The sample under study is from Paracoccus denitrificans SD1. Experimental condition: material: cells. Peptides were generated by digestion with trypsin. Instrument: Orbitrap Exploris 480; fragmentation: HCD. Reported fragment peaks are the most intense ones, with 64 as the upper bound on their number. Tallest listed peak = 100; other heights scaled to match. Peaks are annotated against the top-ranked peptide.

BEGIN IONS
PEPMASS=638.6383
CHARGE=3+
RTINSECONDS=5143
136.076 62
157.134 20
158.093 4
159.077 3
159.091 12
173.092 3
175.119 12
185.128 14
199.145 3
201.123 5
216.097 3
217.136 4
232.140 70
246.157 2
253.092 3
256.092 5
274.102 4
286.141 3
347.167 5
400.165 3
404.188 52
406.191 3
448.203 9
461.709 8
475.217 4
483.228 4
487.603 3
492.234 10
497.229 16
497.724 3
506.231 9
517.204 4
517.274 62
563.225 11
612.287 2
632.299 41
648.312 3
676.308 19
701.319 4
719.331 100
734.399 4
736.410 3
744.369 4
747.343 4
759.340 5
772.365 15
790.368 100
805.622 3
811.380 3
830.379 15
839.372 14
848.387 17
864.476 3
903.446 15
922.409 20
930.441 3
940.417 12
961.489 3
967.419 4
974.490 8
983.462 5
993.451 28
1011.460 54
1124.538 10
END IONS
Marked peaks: {"y1": 175.119, "y2": 232.140, "y3": 347.167, "y4": 404.188, "y5": 517.274, "y6": 632.299, "y7": 719.331, "y8": 790.368, "y9": 903.446, "y10": 974.490, "b4": 563.225, "b5": 676.308, "b6": 839.372, "b7": 940.417, "b8": 1011.460, "b8++": 506.231, "b9": 1124.538, "y1-NH3": 158.093, "y7-H2O": 701.319, "y8-H2O": 772.365, "b7-H2O": 922.409, "b7-H2O++": 461.709, "b8-H2O": 993.451, "b8-H2O++": 497.229, "a5": 648.312, "a6": 811.380, "a8": 983.462, "int AI-CO": 157.134, "int AS": 159.077, "int TA": 173.092, "int AI": 185.128, "int HD": 253.092, "int ASD-H2O": 256.092, "int ASD": 274.102, "int DLG": 286.141, "imm Y": 136.076}
Proposed peptide: YFHDLYTAIASDLGDGR, probability 99%
Formula: C86H124N22O28
Precursor mass error: -1.3 ppm
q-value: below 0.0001
Species: Paracoccus denitrificans
Measured neutral mass: 1912.893 Da